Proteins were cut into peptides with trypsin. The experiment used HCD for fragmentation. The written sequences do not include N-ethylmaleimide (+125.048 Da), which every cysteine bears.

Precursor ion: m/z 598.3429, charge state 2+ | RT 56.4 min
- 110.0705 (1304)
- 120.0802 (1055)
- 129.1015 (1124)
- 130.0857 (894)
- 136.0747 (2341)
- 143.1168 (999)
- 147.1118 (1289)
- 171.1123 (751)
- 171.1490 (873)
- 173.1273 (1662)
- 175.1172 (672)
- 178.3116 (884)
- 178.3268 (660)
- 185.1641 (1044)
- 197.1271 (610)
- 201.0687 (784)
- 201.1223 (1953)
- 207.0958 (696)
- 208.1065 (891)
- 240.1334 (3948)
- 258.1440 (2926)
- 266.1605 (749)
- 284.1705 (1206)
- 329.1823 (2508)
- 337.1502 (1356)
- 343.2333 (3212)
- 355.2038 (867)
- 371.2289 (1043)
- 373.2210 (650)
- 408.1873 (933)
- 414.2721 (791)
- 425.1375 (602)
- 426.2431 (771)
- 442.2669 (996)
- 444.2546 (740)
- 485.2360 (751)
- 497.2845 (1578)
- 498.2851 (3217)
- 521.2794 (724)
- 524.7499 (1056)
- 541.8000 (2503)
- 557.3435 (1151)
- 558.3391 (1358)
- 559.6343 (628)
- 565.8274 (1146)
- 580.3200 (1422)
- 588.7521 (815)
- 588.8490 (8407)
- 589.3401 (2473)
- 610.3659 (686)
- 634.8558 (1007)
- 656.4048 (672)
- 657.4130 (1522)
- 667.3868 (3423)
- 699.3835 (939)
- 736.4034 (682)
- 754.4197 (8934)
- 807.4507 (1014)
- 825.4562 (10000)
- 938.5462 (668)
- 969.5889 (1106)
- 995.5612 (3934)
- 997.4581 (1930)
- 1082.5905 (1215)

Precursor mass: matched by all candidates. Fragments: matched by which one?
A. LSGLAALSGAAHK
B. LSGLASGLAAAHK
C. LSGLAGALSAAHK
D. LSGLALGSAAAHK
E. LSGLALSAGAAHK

B, LSGLASGLAAAHK. Match counts for b and y ions: 15 for A, 18 for B, 15 for C, 16 for D and 15 for E.

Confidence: firm
Labelled peaks: 147.1118: y1 | 284.1705: y2 | 355.2038: y3 | 426.2431: y4 | 497.2845: y5 | 610.3659: y6 | 667.3868: y7 | 754.4197: y8 | 825.4562: y9 | 938.5462: y10 | 995.5612: y11 | 498.2851: y11(2+) | 1082.5905: y12 | 541.8000: y12(2+) | 201.1223: b2 | 258.1440: b3 | 371.2289: b4 | 442.2669: b5 | 129.1015: y1-18 | 130.0857: y1-17 | 266.1605: y2-18 | 736.4034: y8-18 | 807.4507: y9-18 | 240.1334: b3-18 | 173.1273: a2 | 343.2333: a4 | 414.2721: a5 | 589.3401: parent-18(2+) | 143.1168: int(GL-28) | 171.1123: int(GL) | 329.1823: int(SGLA) | 110.0705: imm(H)